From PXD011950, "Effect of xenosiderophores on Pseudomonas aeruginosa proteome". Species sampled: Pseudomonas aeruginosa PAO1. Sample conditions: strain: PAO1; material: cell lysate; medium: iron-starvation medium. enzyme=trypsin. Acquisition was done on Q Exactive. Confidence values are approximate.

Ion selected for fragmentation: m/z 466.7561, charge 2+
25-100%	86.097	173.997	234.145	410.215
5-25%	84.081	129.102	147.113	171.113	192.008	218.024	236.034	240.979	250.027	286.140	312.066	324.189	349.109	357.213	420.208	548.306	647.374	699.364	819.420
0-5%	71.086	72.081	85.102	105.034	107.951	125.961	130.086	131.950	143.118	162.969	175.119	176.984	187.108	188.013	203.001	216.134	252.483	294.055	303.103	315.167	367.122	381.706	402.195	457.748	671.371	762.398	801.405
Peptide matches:
1) IGDVKGESK - near certain, 99%
Molecular formula: C39H69N11O15; Intensity explained: 67%; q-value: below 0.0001; Source protein: Protein hcp1 (hcp1, Q9I747); Position in protein: 9-17; Protein's organism: Pseudomonas aeruginosa; Order taken from the database: G6-E7
Annotation:
immonium V: 72.081
immonium K-NH3: 84.081
immonium L/I: 86.097
y1-H2O: 129.102
y1-NH3: 130.086
a2: 143.118
y1: 147.113
b2: 171.113
y2-H2O: 216.134
y2: 234.145
b3: 286.140
int. KGE: 315.167
y6^2: 324.189
y7^2: 381.706
y4-H2O: 402.195
y8^2: 410.215
y4: 420.208
precursor-H2O^2: 457.748
y5: 548.306
y6: 647.374
a7: 671.371
b7: 699.364
y7: 762.398
y8-H2O: 801.405
y8: 819.420